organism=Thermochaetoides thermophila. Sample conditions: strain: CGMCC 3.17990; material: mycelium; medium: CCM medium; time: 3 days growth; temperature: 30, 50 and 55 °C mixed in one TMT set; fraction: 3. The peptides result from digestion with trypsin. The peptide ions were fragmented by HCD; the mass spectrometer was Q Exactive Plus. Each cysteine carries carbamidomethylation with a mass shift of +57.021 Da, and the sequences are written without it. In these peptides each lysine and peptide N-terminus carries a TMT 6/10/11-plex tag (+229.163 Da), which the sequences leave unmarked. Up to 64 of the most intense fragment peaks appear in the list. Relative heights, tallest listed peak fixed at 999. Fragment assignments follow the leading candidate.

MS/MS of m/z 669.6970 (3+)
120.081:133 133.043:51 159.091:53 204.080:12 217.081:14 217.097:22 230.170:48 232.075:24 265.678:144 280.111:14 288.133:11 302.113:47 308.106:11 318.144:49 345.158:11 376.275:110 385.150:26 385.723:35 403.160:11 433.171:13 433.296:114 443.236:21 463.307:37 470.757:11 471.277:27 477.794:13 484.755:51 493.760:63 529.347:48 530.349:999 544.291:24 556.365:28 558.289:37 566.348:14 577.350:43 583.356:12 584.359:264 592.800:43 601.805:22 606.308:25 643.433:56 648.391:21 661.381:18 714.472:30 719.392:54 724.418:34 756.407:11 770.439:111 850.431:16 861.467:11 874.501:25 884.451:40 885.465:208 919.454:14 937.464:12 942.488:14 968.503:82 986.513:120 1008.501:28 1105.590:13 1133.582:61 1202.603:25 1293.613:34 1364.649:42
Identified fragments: [(376.275, "y1"), (433.296, "y2"), (530.349, "y3"), (265.678, "y3(2+)"), (643.433, "y4"), (714.472, "y5"), (874.501, "y6"), (471.277, "b3"), (584.359, "b4"), (770.439, "b5"), (885.465, "b6"), (986.513, "b7"), (1133.582, "b8"), (1293.613, "b9"), (1364.649, "b10"), (1105.590, "y8-NH3"), (566.348, "b4-H2O"), (968.503, "b7-H2O"), (556.365, "a4"), (204.080, "CA-CO internal"), (217.081, "DT internal"), (232.075, "CA internal"), (280.111, "FC-CO internal"), (302.113, "WD internal"), (308.106, "FC internal"), (345.158, "CAI internal"), (385.150, "WDT-H2O internal"), (403.160, "WDT internal"), (120.081, "imm. F"), (133.043, "imm. C(cam)"), (159.091, "imm. W"), (230.170, "whole tag")]
Suggested sequence: GPSIWDTFCAIPGK
Posterior probability: 99%
Competing matches: none in contention
Mods: only the fixed ones | Chemical formula: C87[13C]8H145N19[15N]2O24S | Bonds covered: 11 of 13 | Source protein: beta-glucosidase (CTHT_0070390, G0SHK8) | Residues: 28-41 | Observed mass: 2006.069 Da